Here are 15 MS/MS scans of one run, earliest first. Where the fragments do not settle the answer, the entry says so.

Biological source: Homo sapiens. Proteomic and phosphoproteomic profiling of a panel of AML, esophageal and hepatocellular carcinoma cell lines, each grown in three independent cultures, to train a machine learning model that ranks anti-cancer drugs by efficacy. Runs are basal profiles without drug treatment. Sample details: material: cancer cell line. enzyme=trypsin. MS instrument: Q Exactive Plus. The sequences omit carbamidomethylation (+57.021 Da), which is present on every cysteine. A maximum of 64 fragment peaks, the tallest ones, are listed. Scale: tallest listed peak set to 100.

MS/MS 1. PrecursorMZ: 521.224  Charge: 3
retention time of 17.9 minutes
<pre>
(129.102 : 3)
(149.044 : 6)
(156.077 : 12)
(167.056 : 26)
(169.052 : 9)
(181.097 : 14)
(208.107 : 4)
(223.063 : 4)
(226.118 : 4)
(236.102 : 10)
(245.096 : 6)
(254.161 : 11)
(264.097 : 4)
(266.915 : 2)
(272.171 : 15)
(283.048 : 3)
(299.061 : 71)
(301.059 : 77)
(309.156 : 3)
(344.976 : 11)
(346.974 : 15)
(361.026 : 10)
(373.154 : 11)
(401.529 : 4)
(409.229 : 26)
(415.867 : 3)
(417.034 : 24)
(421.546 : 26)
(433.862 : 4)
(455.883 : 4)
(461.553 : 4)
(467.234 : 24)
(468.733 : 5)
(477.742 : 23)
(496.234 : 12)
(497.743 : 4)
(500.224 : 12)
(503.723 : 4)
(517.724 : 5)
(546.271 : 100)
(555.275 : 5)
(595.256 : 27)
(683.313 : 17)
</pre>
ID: M[+15.9949]PQPSSGRES[+79.9663]PRH - more likely than not; else M[+15.9949]PQPS[+79.9663]SGRESPRH - less likely; else M[+15.9949]PQPSS[+79.9663]GRESPRH - less likely
The fragments leave the site open.
Neutral mass: 1560.650 Da
Fragment annotation for the first candidate: y1 at 156.077, y3 at 409.229, y10++ at 595.256, b2 at 245.096, b3 at 373.154, y9-H3PO4++ at 497.743, y10-H3PO4++ at 546.271, b2-CH4SO at 181.097, b3-CH4SO at 309.156

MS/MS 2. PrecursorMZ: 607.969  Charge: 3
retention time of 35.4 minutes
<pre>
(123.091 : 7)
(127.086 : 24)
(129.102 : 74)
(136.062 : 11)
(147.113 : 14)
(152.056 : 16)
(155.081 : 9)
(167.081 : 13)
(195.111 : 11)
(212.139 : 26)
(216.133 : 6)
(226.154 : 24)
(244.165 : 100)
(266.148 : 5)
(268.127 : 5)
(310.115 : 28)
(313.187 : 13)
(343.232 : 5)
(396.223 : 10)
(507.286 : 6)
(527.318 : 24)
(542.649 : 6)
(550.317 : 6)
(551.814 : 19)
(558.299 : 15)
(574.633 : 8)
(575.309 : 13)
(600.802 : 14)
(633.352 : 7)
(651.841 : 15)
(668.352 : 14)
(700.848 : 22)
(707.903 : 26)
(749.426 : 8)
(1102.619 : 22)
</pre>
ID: KT[+79.9663]PSKPPAQLS[+79.9663]PSVPK - highly likely
Mods: phosphorylation on T2 and phosphorylation on S11
Share of listed intensity explained: 69%
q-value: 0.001
Neutral mass: 1820.885 Da
Fragment annotation: y1 at 147.113, y2 at 244.165, y3 at 343.232, y5 at 527.318, y11++ at 600.802, b2 at 310.115, y1-H2O at 129.102, y2-H2O at 226.154, y11-H3PO4 at 1102.619, y11-H3PO4++ at 551.814, y14-H3PO4++ at 707.903, b2-H3PO4 at 212.139, b4-H3PO4 at 396.223, precursor-H3PO4+++ at 575.309, int(PP) at 195.111, int(SK) at 216.133, int(PPA) at 266.148, int(PSK) at 313.187

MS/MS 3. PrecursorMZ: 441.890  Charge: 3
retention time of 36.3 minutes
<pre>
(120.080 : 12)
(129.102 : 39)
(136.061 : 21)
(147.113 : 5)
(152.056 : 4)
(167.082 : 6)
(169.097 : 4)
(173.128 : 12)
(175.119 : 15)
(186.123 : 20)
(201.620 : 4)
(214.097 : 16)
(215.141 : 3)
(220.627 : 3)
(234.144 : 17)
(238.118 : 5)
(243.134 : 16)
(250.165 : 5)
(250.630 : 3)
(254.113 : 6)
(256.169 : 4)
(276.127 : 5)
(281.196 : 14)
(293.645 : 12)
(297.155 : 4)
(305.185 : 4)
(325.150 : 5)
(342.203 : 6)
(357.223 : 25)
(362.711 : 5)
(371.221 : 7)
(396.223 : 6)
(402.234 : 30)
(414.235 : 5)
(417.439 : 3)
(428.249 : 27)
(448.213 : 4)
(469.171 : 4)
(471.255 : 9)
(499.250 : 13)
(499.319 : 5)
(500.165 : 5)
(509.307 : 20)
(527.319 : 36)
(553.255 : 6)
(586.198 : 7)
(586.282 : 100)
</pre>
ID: GKIEVLDS[+79.9663]PASK - almost certain
Mods: phosphorylation on S8
Share of listed intensity explained: 63%
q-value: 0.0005
Neutral mass: 1322.648 Da
Fragment annotation: y1 at 147.113, y2 at 234.144, y3 at 305.185, y4 at 402.234, y4++ at 201.620, b2 at 186.123, b4 at 428.249, b5 at 527.319, y1-H2O at 129.102, y5-H3PO4 at 471.255, y6-H3PO4 at 586.282, y6-H3PO4++ at 293.645, b2-NH3 at 169.097, b3-H2O at 281.196, b5-H2O at 509.307, a5 at 499.319, int(IE) at 243.134, int(IEV) at 342.203

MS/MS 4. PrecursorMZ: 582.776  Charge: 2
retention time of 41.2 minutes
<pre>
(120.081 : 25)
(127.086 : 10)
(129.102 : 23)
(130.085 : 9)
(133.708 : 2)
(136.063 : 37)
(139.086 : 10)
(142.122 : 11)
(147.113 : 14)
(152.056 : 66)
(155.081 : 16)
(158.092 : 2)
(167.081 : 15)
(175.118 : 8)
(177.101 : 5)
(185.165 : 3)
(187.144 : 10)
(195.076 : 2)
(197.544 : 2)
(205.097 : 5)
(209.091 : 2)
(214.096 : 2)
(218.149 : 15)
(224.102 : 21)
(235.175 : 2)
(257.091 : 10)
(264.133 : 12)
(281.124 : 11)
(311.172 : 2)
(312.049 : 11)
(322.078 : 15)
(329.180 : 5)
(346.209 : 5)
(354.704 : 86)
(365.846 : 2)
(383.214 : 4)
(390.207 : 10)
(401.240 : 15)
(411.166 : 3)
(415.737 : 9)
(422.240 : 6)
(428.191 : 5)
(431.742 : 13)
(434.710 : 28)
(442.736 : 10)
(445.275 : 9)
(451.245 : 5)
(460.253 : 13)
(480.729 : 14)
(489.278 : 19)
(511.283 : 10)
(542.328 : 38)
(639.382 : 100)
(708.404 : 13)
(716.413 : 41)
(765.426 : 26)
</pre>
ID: FGPGS[+79.9663]PPVQAK - almost certain
Mods: phosphorylation on S5
Share of listed intensity explained: 55%
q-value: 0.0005
Neutral mass: 1163.537 Da
Fragment annotation: y1 at 147.113, y2 at 218.149, y3 at 346.209, y4 at 445.275, y5 at 542.328, y6 at 639.382, y9++ at 480.729, b2 at 205.097, y1-H2O at 129.102, y1-NH3 at 130.085, y3-NH3 at 329.180, y7-H3PO4 at 708.404, y7-H3PO4++ at 354.704, y8-H3PO4 at 765.426, y8-H3PO4++ at 383.214, y9-H3PO4++ at 431.742, y10-H3PO4++ at 460.253, b5-H3PO4 at 428.191, a2 at 177.101, int(GP-CO) at 127.086, int(GP) at 155.081, int(PGS[+79.9663]) at 322.078, int(PPVQ) at 422.240, imm F at 120.081

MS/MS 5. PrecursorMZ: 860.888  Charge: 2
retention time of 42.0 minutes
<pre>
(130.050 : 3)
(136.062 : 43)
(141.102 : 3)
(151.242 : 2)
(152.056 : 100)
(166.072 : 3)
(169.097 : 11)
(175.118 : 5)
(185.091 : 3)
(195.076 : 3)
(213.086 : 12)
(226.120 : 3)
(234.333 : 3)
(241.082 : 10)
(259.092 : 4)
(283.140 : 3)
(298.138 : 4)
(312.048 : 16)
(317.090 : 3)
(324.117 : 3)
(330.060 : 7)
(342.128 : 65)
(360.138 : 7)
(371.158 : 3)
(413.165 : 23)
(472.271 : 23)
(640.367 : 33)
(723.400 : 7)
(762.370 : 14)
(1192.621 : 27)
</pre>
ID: [+42.0106]-SETAPAETAT[+79.9663]PAPVEK - highly likely
Mods: acetylation on the N-terminus and phosphorylation on T10
Share of listed intensity explained: 49%
Neutral mass: 1719.761 Da
Fragment annotation: y4 at 472.271, y6 at 640.367, b1 at 130.050, b2 at 259.092, b3 at 360.138, y7-H3PO4 at 723.400, y12-H3PO4 at 1192.621, b2-H2O at 241.082, b3-H2O at 342.128, b4-H2O at 413.165, int(AP-CO) at 141.102, int(AP) at 169.097, int(PAE) at 298.138

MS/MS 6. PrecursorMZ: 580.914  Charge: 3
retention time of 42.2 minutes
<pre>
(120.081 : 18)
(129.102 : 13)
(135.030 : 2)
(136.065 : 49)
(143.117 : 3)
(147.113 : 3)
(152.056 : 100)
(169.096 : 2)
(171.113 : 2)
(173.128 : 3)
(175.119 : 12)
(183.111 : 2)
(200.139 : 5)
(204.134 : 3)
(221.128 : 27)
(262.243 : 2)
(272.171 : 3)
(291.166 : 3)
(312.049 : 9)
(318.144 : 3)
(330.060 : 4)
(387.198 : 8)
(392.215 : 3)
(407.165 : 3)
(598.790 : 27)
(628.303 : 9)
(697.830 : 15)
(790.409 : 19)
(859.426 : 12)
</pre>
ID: TFS[+79.9663]EPGDHPGMLTSGK - highly likely
Mods: phosphorylation on S3
Share of listed intensity explained: 36%
Neutral mass: 1739.720 Da
Fragment annotation: y1 at 147.113, y2 at 204.134, y3 at 291.166, y4 at 392.215, y8 at 790.409, y12++ at 598.790, y1-H2O at 129.102, y8-NH3++ at 387.198, b3-H3PO4 at 318.144, a2 at 221.128, int(PGDH) at 407.165, imm F at 120.081

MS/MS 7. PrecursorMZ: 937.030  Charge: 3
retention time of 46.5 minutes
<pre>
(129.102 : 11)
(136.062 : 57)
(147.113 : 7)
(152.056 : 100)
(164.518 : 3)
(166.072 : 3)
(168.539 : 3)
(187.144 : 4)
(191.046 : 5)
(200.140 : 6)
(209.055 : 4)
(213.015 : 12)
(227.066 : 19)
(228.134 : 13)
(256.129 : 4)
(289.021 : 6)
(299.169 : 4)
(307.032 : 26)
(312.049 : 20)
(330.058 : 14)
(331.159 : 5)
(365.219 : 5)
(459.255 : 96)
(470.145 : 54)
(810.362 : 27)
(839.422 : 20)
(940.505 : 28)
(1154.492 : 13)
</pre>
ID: SKDYDVYS[+79.9663]DNDICSQESEDNFAK - less likely; else SKDYDVY[+79.9663]SDNDICSQESEDNFAK - less likely; else SKDY[+79.9663]DVYSDNDICSQESEDNFAK - less likely; else S[+79.9663]KDYDVYSDNDICSQESEDNFAK - less likely
The fragments leave the site open.
Neutral mass: 2808.068 Da
Fragment annotation for the first candidate: y1 at 147.113, y3 at 365.219, y7 at 810.362, y10 at 1154.492, b3 at 331.159, y1-H2O at 129.102, y2-H2O at 200.140

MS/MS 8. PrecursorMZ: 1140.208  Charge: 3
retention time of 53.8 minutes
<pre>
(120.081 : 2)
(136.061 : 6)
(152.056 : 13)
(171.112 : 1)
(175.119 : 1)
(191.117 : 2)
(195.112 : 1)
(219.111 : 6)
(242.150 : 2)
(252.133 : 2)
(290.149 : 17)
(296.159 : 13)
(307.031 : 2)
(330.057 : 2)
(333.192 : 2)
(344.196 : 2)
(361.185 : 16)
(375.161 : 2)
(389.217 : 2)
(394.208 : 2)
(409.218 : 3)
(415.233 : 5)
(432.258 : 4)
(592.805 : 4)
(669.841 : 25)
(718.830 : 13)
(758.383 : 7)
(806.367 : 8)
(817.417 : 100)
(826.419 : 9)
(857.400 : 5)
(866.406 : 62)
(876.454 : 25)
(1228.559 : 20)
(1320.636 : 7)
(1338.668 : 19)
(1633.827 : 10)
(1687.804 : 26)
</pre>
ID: AFAAVPTSHPPEDAPAQPPTPGPAAS[+79.9663]PEQLSFR - highly likely
Mods: phosphorylation on S26
Share of listed intensity explained: 81%
Neutral mass: 3417.602 Da
Fragment annotation: y1 at 175.119, y3 at 409.218, y7 at 876.454, y13++ at 718.830, y16++ at 866.406, b2 at 219.111, b3 at 290.149, b4 at 361.185, b17 at 1687.804, y11-H3PO4++ at 592.805, y13-H3PO4 at 1338.668, y13-H3PO4++ at 669.841, y16-H3PO4 at 1633.827, y16-H3PO4++ at 817.417, y16-H2O++ at 857.400, a2 at 191.117, a4 at 333.192, int(AV) at 171.112, int(PP) at 195.112, int(QL) at 242.150, int(PGP) at 252.133, int(PPT) at 296.159, int(FAAV) at 389.217, int(PAQP) at 394.208, imm F at 120.081

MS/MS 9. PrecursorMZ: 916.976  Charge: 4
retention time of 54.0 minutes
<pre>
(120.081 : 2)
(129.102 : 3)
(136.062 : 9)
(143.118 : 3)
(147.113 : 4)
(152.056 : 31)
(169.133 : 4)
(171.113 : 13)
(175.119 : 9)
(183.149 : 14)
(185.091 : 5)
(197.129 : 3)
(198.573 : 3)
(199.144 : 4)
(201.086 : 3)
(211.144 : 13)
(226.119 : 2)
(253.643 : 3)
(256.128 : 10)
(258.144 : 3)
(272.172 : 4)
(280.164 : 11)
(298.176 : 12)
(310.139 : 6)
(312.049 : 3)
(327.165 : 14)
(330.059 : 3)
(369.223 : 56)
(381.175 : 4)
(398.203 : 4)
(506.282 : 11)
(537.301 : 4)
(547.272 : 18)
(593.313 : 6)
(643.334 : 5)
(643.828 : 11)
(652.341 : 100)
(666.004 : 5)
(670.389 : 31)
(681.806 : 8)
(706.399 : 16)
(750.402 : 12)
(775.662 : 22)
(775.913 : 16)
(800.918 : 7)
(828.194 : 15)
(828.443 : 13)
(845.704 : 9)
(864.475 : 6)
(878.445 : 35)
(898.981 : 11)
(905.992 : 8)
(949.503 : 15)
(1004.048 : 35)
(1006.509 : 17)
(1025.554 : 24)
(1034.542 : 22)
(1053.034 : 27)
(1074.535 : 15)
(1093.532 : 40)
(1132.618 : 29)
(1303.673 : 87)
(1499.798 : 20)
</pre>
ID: VASPLS[+79.9663]PTSLTHTSRPPAALTPVPLSQGDLSHPPR - about even; else VASPLSPTS[+79.9663]LTHTSRPPAALTPVPLSQGDLSHPPR - less likely; else VASPLSPTSLTHTS[+79.9663]RPPAALTPVPLSQGDLSHPPR - less likely; else VAS[+79.9663]PLSPTSLTHTSRPPAALTPVPLSQGDLSHPPR - less likely
The fragments leave the site open.
Neutral mass: 3663.875 Da
Fragment annotation for the first candidate: y1 at 175.119, y2 at 272.172, y3 at 369.223, y4 at 506.282, y4++ at 253.643, y5 at 593.313, y6 at 706.399, y8 at 878.445, y9 at 1006.509, y10 at 1093.532, y10++ at 547.272, y12 at 1303.673, y12++ at 652.341, y14 at 1499.798, y14++ at 750.402, y15++ at 800.918, y20++ at 1025.554, b2 at 171.113, b3 at 258.144, y12-H2O++ at 643.334, y12-NH3++ at 643.828, b6-H3PO4 at 537.301, b21-H2O++ at 1074.535, b23-H3PO4++ at 1132.618, a2 at 143.118, int(PV-CO) at 169.133, int(PL-CO) at 183.149, int(SP) at 185.091, int(PV) at 197.129, int(PL) at 211.144, int(ASP) at 256.128, int(SPL-H2O) at 280.164, int(SPL) at 298.176

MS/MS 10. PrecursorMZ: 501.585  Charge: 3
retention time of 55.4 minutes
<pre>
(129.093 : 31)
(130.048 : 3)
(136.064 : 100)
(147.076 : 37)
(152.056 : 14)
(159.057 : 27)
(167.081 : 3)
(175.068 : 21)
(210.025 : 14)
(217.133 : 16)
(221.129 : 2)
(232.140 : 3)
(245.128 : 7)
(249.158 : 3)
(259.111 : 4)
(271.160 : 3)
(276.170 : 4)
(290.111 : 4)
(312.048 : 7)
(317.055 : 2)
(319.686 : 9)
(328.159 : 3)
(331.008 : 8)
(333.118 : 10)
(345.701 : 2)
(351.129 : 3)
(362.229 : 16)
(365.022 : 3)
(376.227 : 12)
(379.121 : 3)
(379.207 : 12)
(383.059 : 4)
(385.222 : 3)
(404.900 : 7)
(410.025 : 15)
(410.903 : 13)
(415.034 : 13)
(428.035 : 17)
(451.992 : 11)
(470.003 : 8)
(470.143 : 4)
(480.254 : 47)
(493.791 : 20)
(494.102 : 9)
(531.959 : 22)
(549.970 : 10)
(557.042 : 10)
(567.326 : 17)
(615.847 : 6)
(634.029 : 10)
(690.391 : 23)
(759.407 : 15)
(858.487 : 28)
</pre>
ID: SSPFKVS[+79.9663]PLTFGR - almost certain
Mods: phosphorylation on S7
Share of listed intensity explained: 30%
Neutral mass: 1501.733 Da
Fragment annotation: y2 at 232.140, y3 at 379.207, y4 at 480.254, y6 at 690.391, y6++ at 345.701, y7-H3PO4 at 759.407, y8-H3PO4 at 858.487, y9-H3PO4++ at 493.791, y10-H3PO4++ at 567.326, y11-H3PO4++ at 615.847, a2 at 147.076

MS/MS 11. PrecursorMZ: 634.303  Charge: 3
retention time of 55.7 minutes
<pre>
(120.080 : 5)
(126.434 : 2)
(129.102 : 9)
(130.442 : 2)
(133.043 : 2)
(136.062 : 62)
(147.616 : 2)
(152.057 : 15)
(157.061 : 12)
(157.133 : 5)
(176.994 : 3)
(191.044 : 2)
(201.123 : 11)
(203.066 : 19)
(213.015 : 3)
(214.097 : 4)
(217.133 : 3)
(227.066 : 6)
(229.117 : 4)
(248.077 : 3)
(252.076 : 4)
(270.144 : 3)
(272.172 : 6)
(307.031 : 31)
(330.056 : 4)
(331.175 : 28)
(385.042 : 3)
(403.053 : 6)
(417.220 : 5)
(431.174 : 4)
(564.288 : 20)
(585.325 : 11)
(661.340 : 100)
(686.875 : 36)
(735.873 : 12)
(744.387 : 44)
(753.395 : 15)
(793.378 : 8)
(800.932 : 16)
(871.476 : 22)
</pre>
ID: SDLDYIRS[+79.9663]PLPFQNR - almost certain
Mods: phosphorylation on S8
Share of listed intensity explained: 61%
Neutral mass: 1899.887 Da
Fragment annotation: y3 at 417.220, y4 at 564.288, y5 at 661.340, y5++ at 331.175, y7 at 871.476, y11++ at 735.873, y12++ at 793.378, b2 at 203.066, b4 at 431.174, y11-H3PO4++ at 686.875, y12-H3PO4++ at 744.387, y13-H3PO4++ at 800.932, int(DL-CO) at 201.123, int(DL) at 229.117, imm F at 120.080

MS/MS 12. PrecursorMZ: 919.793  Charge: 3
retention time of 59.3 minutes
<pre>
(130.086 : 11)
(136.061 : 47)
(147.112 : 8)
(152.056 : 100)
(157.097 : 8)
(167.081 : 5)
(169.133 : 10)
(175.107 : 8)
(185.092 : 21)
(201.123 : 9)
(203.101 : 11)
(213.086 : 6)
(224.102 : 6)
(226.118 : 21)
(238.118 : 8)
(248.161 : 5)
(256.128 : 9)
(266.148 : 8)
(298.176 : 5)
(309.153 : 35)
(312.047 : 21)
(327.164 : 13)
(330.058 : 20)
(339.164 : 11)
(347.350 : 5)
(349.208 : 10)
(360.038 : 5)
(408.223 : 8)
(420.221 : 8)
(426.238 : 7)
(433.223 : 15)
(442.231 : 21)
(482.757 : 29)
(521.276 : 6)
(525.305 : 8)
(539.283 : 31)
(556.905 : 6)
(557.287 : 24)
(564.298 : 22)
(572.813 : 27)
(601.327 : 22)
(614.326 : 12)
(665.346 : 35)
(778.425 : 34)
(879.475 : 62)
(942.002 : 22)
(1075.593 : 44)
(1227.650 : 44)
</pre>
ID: TTPSATSLPQTVVMTS[+79.9663]PVTLTSQTTK - more likely than not
Neutral mass: 2756.357 Da
Fragment annotation: y1 at 147.112, y2 at 248.161, y3 at 349.208, y3++ at 175.107, y5 at 564.298, y6 at 665.346, y7 at 778.425, y8 at 879.475, y10 at 1075.593, b2 at 203.101, y1-NH3 at 130.086, y11-H3PO4++ at 572.813, b2-H2O at 185.092, int(PSA-H2O) at 238.118, int(PSA) at 256.128, int(SLP) at 298.176, int(PQT-H2O) at 309.153, int(PQT) at 327.164, int(PQTVV) at 525.305

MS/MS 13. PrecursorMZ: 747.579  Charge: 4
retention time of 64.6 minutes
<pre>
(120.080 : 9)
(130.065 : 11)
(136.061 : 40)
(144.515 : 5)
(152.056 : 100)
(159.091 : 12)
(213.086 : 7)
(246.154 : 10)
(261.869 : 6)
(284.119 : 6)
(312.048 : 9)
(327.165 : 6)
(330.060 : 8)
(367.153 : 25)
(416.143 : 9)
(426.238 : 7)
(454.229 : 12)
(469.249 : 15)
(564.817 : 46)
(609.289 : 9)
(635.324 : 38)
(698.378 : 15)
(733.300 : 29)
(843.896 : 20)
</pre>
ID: AGPDLPSLPSHALEDEGWAAAAPS[+79.9663]PGS[+79.9663]AR - about even
Neutral mass: 2986.287 Da
Fragment annotation: y2 at 246.154, y5++ at 284.119, y7++ at 416.143, b5 at 454.229, b17++ at 843.896, y5-H3PO4 at 469.249, y7-H3PO4 at 733.300, y7-H3PO4++ at 367.153, imm W at 159.091

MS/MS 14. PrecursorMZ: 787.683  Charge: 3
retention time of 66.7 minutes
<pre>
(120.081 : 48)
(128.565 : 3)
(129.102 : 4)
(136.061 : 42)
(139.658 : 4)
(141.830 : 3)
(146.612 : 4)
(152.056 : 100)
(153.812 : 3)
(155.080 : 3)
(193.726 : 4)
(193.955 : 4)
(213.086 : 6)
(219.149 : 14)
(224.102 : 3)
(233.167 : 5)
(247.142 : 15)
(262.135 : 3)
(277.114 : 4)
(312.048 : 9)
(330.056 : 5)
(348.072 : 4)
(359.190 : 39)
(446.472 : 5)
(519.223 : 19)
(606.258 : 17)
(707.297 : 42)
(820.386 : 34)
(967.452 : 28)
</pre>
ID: VFEEATS[+79.9663]PGPDLAFLTSCPDK - more likely than not; else VFEEAT[+79.9663]SPGPDLAFLTSCPDK - less likely
The fragments leave the site open.
Neutral mass: 2360.027 Da
Fragment annotation for the first candidate: y2 at 262.135, y3 at 359.190, y4 at 519.223, y5 at 606.258, y6 at 707.297, y7 at 820.386, y8 at 967.452, b2 at 247.142, y1-H2O at 129.102, a2 at 219.149, int(PG) at 155.080, int(PD) at 213.086, int(FE) at 277.114, imm F at 120.081

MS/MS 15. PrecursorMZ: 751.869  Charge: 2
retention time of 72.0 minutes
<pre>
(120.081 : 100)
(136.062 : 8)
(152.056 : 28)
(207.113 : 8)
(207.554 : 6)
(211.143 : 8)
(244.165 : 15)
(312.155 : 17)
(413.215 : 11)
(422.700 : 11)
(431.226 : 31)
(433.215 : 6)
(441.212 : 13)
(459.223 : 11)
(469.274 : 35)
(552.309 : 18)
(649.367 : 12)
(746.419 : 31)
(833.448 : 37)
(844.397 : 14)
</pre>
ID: [-17.0265]-QLSFISPPT[+79.9663]PQPK - almost certain
Mods: cyclisation to pyroglutamate on the N-terminus and phosphorylation on T9
Share of listed intensity explained: 84%
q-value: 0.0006
Neutral mass: 1501.723 Da
Fragment annotation: y2 at 244.165, y4 at 469.274, y7 at 844.397, y7++ at 422.700, b3 at 312.155, b4 at 459.223, y5-H3PO4 at 552.309, y6-H3PO4 at 649.367, y7-H3PO4 at 746.419, y8-H3PO4 at 833.448, b2-H2O at 207.113, b4-H2O at 441.212, a4 at 431.226, imm F at 120.081